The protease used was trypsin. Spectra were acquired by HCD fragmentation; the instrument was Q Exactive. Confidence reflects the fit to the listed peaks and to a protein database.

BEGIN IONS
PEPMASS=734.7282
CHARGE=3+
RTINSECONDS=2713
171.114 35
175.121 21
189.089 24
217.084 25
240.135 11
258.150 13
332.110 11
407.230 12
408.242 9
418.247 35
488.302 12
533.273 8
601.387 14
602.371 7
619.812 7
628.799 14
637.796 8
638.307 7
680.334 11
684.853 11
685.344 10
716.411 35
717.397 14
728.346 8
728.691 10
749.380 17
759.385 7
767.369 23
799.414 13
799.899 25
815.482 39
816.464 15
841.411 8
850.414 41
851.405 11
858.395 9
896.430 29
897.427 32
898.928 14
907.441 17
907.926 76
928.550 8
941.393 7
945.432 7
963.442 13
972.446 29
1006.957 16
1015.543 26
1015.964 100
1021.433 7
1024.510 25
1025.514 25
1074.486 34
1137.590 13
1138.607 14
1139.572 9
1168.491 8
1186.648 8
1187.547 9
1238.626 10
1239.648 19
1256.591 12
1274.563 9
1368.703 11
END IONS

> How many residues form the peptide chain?
Residues: 20.

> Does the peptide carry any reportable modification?
Negative.

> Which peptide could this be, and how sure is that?
TGEADREVSEISIVDIANKR
Probability correct: 0.99

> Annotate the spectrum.
175.121	y1
488.302	y4
601.387	y5
716.411	y6
815.482	y7
408.242	y7^2
928.550	y8
858.395	b8
945.432	b9
1074.486	b10
1187.547	b11
1274.563	b12
637.796	b12^2
1256.591	b12-H2O
628.799	b12-H2O^2
685.344	b13-H2O^2
Probably co-isolated: GLSEDTTEETLKESFDGSVR, 3+, precursor 734.02. Ions: b2 171.114, y5 533.273, y7 767.369, y9 1024.510, y10 1137.590